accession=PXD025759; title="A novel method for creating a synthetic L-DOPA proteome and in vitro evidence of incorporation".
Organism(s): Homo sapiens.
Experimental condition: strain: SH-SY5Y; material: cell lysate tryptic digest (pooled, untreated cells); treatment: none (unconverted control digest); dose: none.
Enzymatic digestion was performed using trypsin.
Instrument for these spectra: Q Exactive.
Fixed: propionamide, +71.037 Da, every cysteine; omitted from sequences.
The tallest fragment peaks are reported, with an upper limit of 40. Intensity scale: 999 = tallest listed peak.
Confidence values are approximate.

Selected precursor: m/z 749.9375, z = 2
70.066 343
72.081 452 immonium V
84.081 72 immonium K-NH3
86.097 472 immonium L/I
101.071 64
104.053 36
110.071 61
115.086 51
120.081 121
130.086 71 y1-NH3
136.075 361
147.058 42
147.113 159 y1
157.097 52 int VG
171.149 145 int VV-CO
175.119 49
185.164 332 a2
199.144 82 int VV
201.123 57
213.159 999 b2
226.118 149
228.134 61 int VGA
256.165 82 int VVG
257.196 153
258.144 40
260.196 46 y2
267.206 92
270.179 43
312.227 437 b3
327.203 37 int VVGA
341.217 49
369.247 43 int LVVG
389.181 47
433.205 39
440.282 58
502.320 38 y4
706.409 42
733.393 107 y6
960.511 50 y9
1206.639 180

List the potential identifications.
VLVVGAGGIGCELLK
Certainty: 0.99

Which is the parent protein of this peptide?
SUMO-activating enzyme subunit 2 (UBA2, Q9UBT2), residues 20 to 34.

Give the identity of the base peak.
m/z 213.159, ion b2, the first 2 residues (VL), charge 1+.

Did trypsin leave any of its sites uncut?
Missed cleavages: none.